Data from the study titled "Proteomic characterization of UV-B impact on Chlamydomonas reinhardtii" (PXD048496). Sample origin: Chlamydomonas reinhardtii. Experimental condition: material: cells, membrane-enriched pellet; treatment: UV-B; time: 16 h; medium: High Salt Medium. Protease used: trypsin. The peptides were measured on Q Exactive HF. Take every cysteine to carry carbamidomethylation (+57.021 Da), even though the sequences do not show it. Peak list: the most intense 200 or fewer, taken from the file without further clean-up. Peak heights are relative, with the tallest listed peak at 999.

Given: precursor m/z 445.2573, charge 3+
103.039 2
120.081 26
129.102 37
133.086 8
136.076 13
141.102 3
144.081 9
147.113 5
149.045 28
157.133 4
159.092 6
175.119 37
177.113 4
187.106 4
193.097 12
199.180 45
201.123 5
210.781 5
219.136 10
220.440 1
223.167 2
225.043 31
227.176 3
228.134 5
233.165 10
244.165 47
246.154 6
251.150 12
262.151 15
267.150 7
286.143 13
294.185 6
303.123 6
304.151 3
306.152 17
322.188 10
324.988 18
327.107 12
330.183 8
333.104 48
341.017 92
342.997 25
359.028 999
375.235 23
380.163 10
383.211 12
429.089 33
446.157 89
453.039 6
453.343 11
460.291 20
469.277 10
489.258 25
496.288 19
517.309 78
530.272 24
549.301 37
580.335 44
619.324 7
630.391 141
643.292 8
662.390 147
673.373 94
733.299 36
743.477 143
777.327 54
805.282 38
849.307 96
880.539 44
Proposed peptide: GVEPAHLLGALTR
Match confidence: 99%
Mods: none
Precursor mass error: -1.0 ppm
Intensity explained: 20%
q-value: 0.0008
Source protein: ADP-ribosylhydrolase ARH3 (CHLRE_07g353230v5, A0A2K3DLI2)
Protein positions: 183-195
Observed mass: 1332.750 Da
Explained peaks:
y1+ 175.119
y4+ 460.291
y5+ 517.309
y6+ 630.391
y7+ 743.477
y8+ 880.539
b3+ 286.143
b12++ 580.335
a2+ 129.102
int(AHL) 322.188